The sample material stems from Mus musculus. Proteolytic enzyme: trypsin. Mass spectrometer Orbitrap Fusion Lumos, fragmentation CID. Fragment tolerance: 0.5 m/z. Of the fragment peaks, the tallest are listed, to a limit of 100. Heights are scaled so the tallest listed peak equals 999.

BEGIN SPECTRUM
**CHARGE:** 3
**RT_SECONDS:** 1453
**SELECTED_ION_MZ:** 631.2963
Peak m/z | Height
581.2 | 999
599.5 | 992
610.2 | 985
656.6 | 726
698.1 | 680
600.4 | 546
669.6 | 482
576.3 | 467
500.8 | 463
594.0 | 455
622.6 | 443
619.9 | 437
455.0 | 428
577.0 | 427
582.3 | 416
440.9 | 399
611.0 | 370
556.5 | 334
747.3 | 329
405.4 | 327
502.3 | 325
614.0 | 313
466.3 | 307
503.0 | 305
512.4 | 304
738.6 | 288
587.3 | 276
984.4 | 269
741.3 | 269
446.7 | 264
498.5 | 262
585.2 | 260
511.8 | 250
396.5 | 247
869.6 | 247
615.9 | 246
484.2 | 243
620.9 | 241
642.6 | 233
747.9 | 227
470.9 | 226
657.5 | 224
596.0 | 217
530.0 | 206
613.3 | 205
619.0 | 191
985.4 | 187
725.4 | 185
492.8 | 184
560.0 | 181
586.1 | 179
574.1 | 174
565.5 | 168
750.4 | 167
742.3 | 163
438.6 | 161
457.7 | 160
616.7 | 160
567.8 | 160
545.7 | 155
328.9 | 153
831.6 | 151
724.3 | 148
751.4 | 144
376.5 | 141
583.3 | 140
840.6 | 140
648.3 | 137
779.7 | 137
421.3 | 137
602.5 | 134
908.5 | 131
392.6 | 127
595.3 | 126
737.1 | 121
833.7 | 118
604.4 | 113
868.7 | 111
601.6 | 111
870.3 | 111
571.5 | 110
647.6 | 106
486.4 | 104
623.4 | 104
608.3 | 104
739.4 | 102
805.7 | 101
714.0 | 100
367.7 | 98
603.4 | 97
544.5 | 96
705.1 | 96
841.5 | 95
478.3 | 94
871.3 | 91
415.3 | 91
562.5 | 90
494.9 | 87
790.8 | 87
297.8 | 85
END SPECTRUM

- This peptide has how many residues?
  It contains 15 residues.

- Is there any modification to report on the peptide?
  Yes - a TMT 6/10/11-plex tag on the N-terminus, carbamidomethylation on C10 and carbamidomethylation on C13.

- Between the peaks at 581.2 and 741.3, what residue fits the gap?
  The gap is 160.1, which matches cysteine (C) with carbamidomethylation, residue mass 160.0.

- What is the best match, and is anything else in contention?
  [TMT6plex]-VHQGTGVNEC[Carbamidomethyl]PPC[Carbamidomethyl]AH
Chance of being right: 0.99

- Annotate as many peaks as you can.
  b6++ (405.4); b7++ (455.0); b2 (466.3); y4 (484.2); y8++ (492.8); b8++ (511.8); b9++ (576.3); y5 (581.2); y5 M+1 (582.3); b10++ (656.6); y13++ (714.0); y6 (741.3); y6 M+1 (742.3); b13++ (833.7); b7 (908.5); y8 (984.4); y8 M+1 (985.4)

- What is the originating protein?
  Collagen alpha-1(XVI) chain (Col16a1, Q8BLX7), residues 307 to 321.

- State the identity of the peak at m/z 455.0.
  m/z 455.0 corresponds to b7++, i.e. the first 7 residues (VHQGTGV), charge 2+.